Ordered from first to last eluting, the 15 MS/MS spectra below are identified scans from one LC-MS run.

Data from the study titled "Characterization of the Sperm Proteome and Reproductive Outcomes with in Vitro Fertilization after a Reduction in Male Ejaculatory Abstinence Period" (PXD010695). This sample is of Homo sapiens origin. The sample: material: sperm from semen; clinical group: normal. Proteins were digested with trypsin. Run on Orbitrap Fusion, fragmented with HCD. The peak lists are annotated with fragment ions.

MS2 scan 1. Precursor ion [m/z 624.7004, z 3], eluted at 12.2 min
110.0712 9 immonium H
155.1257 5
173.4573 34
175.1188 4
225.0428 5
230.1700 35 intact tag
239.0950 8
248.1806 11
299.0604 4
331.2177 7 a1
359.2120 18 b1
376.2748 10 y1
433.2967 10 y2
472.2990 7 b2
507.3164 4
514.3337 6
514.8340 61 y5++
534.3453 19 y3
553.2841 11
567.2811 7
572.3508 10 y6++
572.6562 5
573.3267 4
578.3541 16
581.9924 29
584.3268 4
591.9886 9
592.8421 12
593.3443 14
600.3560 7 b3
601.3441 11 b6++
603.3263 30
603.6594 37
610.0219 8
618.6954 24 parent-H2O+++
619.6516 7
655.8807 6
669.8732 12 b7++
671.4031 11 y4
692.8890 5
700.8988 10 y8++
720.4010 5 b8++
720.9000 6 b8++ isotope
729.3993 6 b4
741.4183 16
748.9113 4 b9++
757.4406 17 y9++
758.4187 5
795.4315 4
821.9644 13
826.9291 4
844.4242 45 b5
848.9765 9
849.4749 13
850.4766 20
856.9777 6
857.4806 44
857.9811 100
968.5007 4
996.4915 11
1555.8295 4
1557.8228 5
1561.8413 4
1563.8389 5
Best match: [+229.1629]-EIQEDK[+229.1629]HTGK[+229.1629] (secure, 99%)
PTMs: a TMT 6/10/11-plex tag on the N-terminus, a TMT 6/10/11-plex tag on K6 and a TMT 6/10/11-plex tag on K10
Bond coverage: 9 of 9
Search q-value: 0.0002
Measured neutral mass: 1871.079 Da

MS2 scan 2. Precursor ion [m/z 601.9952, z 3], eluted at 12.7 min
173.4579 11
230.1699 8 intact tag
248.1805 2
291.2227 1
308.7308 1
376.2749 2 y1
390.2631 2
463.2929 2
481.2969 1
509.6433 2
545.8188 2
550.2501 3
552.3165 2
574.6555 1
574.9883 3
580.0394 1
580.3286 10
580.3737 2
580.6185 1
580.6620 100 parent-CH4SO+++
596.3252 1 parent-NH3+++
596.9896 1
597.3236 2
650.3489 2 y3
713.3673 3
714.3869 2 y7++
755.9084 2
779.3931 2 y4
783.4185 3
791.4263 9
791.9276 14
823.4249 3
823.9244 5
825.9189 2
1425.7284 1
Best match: [+229.1629]-M[+15.9949]K[+229.1629]YQEC[+57.0215]NK[+229.1629] (probable, 90%)
PTMs: a TMT 6/10/11-plex tag on the N-terminus, oxidation on M1, a TMT 6/10/11-plex tag on K2, carbamidomethylation on C6 and a TMT 6/10/11-plex tag on K8
Bond coverage: 4 of 7
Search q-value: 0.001
Measured neutral mass: 1802.964 Da

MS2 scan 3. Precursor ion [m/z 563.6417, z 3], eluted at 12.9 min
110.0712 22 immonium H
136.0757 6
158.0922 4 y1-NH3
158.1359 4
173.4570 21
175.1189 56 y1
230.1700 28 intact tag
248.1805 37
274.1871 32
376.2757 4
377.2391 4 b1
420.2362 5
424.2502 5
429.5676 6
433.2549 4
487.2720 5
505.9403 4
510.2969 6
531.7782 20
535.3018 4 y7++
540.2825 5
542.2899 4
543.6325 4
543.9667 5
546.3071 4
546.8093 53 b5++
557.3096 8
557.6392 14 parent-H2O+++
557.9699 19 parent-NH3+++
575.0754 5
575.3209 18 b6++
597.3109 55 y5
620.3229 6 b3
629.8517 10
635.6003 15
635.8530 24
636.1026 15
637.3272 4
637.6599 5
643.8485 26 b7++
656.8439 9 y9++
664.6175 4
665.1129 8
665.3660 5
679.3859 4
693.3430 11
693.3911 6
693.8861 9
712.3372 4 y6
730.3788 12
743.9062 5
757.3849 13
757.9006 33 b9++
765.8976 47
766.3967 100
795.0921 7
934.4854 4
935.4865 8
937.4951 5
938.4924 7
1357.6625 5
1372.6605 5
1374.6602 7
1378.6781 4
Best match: [+229.1629]-FNEK[+229.1629]DGHVER (secure, 99%)
PTMs: a TMT 6/10/11-plex tag on the N-terminus and a TMT 6/10/11-plex tag on K4
Bond coverage: 7 of 9
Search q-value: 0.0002
Measured neutral mass: 1687.903 Da

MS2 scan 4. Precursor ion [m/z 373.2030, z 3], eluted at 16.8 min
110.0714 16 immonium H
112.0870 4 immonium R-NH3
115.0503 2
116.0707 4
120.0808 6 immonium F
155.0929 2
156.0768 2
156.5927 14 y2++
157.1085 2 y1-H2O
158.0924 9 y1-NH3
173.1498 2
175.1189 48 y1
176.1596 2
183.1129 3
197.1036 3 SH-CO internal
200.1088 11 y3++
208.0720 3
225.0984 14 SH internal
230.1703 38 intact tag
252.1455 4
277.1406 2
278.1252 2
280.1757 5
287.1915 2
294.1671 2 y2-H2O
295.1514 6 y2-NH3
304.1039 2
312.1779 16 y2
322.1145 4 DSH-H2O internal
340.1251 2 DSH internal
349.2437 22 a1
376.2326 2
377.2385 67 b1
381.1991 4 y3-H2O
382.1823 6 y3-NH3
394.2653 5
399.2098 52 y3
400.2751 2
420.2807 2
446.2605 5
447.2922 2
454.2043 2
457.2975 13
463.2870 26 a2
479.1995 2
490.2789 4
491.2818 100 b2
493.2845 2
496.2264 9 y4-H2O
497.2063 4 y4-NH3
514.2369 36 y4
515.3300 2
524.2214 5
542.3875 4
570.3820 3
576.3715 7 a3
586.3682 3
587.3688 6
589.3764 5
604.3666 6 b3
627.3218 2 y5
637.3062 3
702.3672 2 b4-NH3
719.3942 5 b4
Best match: [+229.1629]-FNLDSHR (secure, 99%)
PTMs: a TMT 6/10/11-plex tag on the N-terminus
Bond coverage: 6 of 6
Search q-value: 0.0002
Measured neutral mass: 1116.587 Da

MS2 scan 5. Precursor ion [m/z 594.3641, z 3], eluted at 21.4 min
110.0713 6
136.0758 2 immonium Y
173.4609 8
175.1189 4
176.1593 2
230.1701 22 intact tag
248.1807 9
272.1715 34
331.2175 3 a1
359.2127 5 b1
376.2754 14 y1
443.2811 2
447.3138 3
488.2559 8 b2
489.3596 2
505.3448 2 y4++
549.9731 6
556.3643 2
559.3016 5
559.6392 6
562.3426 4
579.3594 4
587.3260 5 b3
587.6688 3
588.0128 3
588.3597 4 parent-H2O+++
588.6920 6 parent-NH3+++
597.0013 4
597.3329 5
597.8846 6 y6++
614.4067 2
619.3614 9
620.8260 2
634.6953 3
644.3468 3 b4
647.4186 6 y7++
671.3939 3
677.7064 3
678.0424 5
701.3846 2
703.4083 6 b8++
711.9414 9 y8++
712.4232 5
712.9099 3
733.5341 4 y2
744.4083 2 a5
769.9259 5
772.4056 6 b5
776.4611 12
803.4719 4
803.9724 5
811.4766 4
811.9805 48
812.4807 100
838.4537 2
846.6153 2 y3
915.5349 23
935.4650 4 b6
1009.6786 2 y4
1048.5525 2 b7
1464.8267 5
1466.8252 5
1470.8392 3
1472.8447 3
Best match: [+229.1629]-EEVGQYLK[+229.1629]K[+229.1629] (secure, 99%)
PTMs: a TMT 6/10/11-plex tag on the N-terminus, a TMT 6/10/11-plex tag on K8 and a TMT 6/10/11-plex tag on K9
Bond coverage: 8 of 8
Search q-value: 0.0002
Measured neutral mass: 1780.070 Da

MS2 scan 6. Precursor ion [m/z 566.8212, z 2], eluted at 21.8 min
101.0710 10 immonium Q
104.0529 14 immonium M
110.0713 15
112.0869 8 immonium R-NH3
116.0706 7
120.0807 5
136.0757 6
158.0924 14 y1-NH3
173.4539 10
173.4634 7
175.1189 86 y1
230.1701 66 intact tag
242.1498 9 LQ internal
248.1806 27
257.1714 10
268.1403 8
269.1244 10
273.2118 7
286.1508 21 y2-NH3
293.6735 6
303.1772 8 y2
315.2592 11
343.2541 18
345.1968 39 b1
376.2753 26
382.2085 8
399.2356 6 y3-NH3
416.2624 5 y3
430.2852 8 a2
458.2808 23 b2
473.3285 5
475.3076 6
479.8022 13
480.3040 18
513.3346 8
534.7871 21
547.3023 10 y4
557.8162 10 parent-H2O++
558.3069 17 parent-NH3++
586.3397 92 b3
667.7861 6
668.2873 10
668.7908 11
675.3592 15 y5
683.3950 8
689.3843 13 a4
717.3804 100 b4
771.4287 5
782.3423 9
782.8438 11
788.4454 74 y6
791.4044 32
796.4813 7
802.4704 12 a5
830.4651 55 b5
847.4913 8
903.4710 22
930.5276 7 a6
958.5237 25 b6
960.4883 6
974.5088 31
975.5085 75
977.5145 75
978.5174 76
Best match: [+229.1629]-DLQMLQR (secure, 99%)
PTMs: a TMT 6/10/11-plex tag on the N-terminus
Bond coverage: 6 of 6
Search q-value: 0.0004
Measured neutral mass: 1131.628 Da

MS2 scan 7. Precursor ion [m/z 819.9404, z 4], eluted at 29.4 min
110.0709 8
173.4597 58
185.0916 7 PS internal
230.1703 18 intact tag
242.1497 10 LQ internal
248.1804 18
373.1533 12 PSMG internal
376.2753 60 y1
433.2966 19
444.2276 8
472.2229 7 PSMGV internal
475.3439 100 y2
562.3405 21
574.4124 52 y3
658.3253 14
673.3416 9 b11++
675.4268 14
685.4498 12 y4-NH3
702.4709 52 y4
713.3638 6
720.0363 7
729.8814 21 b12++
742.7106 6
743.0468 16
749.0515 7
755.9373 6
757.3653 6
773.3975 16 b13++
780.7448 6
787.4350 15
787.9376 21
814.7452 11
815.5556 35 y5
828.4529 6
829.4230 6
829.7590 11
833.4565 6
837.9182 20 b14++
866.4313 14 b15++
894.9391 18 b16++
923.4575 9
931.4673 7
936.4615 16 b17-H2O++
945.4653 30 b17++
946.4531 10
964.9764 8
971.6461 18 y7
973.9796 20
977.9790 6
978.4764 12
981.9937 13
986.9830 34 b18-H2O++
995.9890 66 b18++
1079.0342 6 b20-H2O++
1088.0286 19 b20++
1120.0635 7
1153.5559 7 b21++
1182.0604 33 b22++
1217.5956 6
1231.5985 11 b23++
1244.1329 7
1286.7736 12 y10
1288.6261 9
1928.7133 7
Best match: [+229.1629]-GGADRIELC[+57.0215]SGLSEGGTTPSMGVLQVVK[+229.1629] (secure, 99%)
PTMs: a TMT 6/10/11-plex tag on the N-terminus, carbamidomethylation on C9 and a TMT 6/10/11-plex tag on K28
Bond coverage: 16 of 27
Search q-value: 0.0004
Measured neutral mass: 3275.732 Da

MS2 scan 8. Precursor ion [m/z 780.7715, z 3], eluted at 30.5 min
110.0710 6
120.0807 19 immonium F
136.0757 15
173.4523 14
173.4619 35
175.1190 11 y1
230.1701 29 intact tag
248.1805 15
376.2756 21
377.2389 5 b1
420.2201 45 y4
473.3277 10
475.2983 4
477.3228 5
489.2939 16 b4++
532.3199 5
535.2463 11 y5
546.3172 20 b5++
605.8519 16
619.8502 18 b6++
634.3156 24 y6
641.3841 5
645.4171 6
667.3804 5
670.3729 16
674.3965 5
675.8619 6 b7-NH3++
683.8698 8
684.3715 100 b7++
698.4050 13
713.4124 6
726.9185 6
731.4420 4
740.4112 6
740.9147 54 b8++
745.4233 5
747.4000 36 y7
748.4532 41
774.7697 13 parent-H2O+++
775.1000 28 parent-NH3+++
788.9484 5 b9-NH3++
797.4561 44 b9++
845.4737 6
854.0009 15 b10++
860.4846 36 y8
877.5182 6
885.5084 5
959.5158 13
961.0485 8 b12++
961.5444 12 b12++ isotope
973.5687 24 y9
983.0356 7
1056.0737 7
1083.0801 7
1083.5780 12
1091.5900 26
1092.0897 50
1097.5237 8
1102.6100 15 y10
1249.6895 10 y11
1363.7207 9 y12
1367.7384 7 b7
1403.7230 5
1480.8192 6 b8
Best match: [+229.1629]-FK[+229.1629]NENFEIIIVDTSGR (secure, 99%)
PTMs: a TMT 6/10/11-plex tag on the N-terminus and a TMT 6/10/11-plex tag on K2
Bond coverage: 11 of 15
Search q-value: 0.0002
Measured neutral mass: 2339.293 Da

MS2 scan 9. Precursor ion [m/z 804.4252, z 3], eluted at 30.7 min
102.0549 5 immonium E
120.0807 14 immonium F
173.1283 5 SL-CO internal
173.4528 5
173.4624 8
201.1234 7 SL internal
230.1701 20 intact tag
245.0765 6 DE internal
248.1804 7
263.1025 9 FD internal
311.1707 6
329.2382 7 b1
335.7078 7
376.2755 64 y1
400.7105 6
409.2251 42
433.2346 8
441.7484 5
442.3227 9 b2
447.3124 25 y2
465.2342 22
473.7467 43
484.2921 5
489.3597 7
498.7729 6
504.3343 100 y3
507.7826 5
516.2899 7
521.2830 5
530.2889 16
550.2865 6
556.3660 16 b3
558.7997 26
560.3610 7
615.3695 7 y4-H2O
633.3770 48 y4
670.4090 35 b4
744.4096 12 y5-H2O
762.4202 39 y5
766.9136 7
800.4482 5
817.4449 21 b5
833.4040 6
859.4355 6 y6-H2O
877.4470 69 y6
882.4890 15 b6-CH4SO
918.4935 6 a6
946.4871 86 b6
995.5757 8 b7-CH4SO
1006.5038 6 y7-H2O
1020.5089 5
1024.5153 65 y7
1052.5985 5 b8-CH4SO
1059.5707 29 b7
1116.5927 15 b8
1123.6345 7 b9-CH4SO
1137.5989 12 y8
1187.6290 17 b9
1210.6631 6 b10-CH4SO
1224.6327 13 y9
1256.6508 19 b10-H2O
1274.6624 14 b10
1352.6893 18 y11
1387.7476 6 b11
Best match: [+229.1629]-VLNNM[+15.9949]EIGASLFDEEGAK[+229.1629] (secure, 99%)
PTMs: a TMT 6/10/11-plex tag on the N-terminus, oxidation on M5 and a TMT 6/10/11-plex tag on K18
Bond coverage: 17 of 17
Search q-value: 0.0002
Measured neutral mass: 2410.254 Da

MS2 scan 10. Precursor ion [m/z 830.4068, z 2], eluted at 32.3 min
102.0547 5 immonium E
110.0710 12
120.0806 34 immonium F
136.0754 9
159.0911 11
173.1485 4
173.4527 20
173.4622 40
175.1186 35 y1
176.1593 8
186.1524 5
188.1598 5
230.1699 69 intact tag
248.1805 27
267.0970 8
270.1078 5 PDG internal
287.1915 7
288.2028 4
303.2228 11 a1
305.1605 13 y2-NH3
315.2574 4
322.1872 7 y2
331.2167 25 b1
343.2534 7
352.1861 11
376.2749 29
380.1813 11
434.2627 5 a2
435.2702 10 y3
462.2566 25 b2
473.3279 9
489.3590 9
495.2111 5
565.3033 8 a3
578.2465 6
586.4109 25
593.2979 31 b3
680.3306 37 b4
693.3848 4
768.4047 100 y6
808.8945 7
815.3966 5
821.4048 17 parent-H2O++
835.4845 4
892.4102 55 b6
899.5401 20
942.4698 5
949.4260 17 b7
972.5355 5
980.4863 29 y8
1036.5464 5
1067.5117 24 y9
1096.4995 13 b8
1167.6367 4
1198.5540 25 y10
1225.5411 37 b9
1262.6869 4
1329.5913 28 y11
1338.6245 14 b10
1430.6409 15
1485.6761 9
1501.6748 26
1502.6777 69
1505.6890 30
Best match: [+229.1629]-TMMSPDGFEIFR (secure, 99%)
PTMs: a TMT 6/10/11-plex tag on the N-terminus
Bond coverage: 10 of 11
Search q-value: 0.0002
Measured neutral mass: 1658.799 Da

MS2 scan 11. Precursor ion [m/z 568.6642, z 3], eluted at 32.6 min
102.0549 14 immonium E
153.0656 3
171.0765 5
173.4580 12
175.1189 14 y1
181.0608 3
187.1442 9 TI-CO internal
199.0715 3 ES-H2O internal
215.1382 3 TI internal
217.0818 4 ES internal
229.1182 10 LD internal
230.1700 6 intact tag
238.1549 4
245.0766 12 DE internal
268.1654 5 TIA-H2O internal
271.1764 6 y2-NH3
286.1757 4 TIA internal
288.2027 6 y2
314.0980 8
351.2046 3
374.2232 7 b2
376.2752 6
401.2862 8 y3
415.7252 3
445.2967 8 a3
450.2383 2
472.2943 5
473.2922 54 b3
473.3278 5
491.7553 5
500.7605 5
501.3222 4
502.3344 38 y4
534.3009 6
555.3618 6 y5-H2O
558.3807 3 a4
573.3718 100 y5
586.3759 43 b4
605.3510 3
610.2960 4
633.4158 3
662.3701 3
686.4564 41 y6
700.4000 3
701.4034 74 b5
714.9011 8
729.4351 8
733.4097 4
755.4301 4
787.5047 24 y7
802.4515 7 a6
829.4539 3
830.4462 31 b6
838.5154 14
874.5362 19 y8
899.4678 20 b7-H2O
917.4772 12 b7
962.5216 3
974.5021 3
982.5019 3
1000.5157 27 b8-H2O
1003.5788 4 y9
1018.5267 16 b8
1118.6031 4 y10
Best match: [+229.1629]-SGVLDESTIATILR (secure, 99%)
PTMs: a TMT 6/10/11-plex tag on the N-terminus
Bond coverage: 12 of 13
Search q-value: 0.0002
Measured neutral mass: 1702.971 Da

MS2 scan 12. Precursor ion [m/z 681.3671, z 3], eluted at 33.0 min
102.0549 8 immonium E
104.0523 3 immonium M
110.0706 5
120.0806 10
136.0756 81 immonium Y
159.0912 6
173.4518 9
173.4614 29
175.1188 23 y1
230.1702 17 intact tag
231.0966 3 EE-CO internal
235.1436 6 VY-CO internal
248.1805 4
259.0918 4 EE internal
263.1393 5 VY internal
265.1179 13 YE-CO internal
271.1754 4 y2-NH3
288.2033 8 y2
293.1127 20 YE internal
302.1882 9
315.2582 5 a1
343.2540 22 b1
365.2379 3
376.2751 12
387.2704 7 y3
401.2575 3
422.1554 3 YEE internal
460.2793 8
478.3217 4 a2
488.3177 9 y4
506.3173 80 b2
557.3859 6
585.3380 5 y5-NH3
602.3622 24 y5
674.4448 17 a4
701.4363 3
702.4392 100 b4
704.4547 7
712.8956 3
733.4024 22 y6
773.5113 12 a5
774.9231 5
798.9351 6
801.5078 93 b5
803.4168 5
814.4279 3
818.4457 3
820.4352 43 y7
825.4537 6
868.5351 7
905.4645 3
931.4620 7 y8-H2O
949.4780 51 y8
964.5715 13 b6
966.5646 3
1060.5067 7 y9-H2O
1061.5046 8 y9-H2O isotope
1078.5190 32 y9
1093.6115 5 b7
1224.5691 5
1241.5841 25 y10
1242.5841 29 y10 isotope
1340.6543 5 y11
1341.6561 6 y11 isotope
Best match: [+229.1629]-LYPVVYEESMNTVLR (secure, 99%)
PTMs: a TMT 6/10/11-plex tag on the N-terminus
Bond coverage: 13 of 14
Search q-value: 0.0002
Measured neutral mass: 2041.079 Da

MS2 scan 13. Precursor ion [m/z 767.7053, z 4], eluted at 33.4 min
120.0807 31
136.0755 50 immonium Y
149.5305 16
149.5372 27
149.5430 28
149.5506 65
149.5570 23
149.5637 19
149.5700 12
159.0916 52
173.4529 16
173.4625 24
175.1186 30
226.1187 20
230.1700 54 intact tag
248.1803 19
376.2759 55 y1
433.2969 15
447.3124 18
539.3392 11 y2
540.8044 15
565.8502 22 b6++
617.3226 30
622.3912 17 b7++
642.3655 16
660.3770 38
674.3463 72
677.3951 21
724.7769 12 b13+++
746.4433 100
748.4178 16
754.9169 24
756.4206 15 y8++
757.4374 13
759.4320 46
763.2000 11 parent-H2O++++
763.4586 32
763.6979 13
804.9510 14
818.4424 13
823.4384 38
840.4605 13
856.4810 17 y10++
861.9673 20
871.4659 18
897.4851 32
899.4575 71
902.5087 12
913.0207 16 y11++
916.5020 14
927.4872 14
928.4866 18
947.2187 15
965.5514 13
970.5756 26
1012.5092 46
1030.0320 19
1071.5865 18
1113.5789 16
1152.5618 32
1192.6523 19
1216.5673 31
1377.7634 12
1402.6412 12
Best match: [+229.1629]-SK[+229.1629]LQSQLLSLEK[+229.1629]EVEEYK[+229.1629] (probable, 90%)
PTMs: a TMT 6/10/11-plex tag on the N-terminus, a TMT 6/10/11-plex tag on K2, a TMT 6/10/11-plex tag on K12 and a TMT 6/10/11-plex tag on K18
Bond coverage: 7 of 17
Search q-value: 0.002
Measured neutral mass: 3066.792 Da

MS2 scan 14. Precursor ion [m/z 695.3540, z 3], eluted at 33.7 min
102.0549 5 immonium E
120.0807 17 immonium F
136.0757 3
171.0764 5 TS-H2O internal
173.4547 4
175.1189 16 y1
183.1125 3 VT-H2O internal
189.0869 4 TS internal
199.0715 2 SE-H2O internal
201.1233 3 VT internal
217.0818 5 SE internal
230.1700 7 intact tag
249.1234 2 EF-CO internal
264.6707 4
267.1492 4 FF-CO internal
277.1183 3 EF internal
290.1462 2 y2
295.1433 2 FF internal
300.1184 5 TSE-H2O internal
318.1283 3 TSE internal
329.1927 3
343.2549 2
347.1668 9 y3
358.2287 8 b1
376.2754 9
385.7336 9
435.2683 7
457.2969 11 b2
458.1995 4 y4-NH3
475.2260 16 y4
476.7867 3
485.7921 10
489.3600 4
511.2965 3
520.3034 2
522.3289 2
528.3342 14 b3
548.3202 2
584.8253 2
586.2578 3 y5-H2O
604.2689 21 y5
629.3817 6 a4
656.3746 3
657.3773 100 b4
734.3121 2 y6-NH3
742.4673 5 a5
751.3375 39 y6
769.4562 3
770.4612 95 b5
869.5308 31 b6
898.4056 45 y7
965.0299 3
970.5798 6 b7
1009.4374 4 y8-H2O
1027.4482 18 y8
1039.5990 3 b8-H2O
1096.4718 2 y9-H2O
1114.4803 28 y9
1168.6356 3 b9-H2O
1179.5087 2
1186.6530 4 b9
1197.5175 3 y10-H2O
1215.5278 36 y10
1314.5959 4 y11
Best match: [+229.1629]-QVAELVTSEFFEQGDR (secure, 99%)
PTMs: a TMT 6/10/11-plex tag on the N-terminus
Bond coverage: 15 of 15
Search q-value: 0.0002
Measured neutral mass: 2083.040 Da

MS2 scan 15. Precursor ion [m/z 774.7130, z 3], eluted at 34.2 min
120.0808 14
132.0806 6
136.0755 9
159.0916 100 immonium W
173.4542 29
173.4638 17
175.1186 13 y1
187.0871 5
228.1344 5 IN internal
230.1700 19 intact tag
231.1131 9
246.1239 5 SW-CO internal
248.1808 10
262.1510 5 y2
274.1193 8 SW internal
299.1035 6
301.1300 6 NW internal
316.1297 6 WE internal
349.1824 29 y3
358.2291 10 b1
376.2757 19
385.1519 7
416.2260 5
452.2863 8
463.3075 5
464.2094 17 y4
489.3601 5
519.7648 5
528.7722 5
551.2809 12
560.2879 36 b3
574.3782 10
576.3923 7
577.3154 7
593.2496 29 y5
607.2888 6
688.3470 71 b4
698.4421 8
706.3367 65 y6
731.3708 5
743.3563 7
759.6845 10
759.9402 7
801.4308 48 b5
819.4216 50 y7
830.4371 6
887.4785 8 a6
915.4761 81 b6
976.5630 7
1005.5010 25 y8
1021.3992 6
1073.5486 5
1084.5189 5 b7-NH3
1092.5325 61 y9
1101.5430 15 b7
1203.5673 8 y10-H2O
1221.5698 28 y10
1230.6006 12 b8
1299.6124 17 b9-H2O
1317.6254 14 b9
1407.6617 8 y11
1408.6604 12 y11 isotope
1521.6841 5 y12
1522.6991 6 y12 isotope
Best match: [+229.1629]-QSDQINWESWLLEDSSR (secure, 99%)
PTMs: a TMT 6/10/11-plex tag on the N-terminus
Bond coverage: 15 of 16
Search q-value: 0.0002
Measured neutral mass: 2321.117 Da